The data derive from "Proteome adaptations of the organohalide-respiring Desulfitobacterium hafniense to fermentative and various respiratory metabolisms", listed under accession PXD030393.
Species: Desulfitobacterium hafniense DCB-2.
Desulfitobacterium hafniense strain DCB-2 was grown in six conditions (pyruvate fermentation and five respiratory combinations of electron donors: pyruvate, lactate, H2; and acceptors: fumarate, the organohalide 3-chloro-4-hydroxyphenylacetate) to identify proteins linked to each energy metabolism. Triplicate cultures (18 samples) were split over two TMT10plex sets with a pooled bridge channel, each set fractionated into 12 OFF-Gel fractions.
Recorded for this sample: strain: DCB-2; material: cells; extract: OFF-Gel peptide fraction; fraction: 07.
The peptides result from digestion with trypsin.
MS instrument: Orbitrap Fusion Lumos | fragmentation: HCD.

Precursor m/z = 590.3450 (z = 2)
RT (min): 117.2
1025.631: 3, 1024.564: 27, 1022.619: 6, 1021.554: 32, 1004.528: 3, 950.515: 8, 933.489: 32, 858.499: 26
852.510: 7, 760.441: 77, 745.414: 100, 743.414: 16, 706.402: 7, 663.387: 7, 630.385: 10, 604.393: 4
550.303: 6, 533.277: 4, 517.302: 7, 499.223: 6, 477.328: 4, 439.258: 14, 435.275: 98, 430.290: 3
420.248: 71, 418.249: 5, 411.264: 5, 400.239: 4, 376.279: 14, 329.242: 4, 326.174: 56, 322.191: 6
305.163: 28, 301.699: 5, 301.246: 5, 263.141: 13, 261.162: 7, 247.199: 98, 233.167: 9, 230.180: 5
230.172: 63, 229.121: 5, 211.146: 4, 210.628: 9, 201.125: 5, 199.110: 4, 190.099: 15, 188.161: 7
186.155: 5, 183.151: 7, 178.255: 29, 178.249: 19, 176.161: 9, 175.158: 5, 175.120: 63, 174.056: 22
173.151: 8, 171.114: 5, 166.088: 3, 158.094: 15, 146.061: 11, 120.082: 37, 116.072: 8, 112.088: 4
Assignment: [TMT6plex]-W[Trp->Kynurenin]PLDLFR
Est. probability: 90%
Modifications: a TMT 6/10/11-plex tag on the N-terminus and oxidation to kynurenine on W1
Elemental formula: C54[13C]4H87N12[15N]O13
Error: +8.8 ppm
Explained intensity: 62%
Cleavages seen: 6 of 6
Precursor neutral mass: 1178.675 Da
Residues the ladder does not order: none
Identified fragments: R-NH3 immonium = 112.088, F immonium = 120.082, y1-NH3 = 158.094, y1 = 175.120, PL-CO internal = 183.151, LD-CO internal = 201.125, PL internal = 211.146, LD internal = 229.121, tag ion = 230.172, LF-CO internal = 233.167, LF internal = 261.162, y2-NH3 = 305.163, y2 = 322.191, PLD internal = 326.174, y3-NH3 = 418.249, b1 = 420.248, y3 = 435.275, PLDL internal = 439.258, b2 = 517.302, y4-NH3 = 533.277, y4 = 550.303, b3 = 630.385, y5 = 663.387, y6-NH3 = 743.414, b4 = 745.414, y6 = 760.441, b5 = 858.499